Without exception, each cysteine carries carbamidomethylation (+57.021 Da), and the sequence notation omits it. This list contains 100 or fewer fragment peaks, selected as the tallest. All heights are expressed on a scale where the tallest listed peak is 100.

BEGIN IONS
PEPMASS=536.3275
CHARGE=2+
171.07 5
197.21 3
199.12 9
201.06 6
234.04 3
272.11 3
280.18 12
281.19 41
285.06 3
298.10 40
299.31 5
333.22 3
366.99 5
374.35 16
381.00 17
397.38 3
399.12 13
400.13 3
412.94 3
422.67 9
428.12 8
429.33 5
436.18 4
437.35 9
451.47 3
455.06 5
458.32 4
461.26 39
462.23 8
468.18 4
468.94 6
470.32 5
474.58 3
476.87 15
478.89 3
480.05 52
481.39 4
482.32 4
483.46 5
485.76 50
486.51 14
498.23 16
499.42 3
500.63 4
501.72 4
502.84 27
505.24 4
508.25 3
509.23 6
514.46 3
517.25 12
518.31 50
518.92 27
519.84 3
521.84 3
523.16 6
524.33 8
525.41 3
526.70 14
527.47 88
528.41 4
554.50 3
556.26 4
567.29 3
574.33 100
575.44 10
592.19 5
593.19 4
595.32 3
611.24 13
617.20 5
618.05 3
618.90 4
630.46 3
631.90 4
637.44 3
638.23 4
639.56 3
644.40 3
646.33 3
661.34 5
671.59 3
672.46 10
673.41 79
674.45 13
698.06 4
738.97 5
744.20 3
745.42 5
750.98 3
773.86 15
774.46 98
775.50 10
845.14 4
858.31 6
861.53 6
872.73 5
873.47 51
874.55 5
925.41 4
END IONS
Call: TPVTVISAGVK, 99%
PTMs: none; Chemical formula: C48H86N12O15; Monoisotopic mass: 1070.6336 Da; Precursor mass error: +6.4 ppm; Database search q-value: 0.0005
Ion assignments: 574.33 [y6], 774.46 [y8], 527.47 [precursor-H2O++], 673.41 [y7], 873.47 [y9], 485.76 [y10++], 298.10 [b3], 461.26 [y5], 374.35 [y4], 498.23 [b5], 476.87 [y10-H2O++], 611.24 [b6], 399.12 [b4], 674.45 [y7 isotope], 280.18 [b3-H2O], 775.50 [y8 isotope], 575.44 [y6 isotope], 199.12 [b2], 437.35 [y9++], 462.23 [y5 isotope], 171.07 [a2], 874.55 [y9 isotope], 925.41 [b10], 556.26 [y6-H2O], 499.42 [b5 isotope], 400.13 [b4 isotope]

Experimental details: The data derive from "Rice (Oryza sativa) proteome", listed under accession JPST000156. Taxonomy: Oryza sativa. The sample: material: undifferentiated cultured cells; extract: tryptic digest; fraction: IEF fraction 5. The digest was prepared with trypsin. These spectra were measured on LTQ Orbitrap. Fragment masses are of low resolution, good to about 0.5 m/z.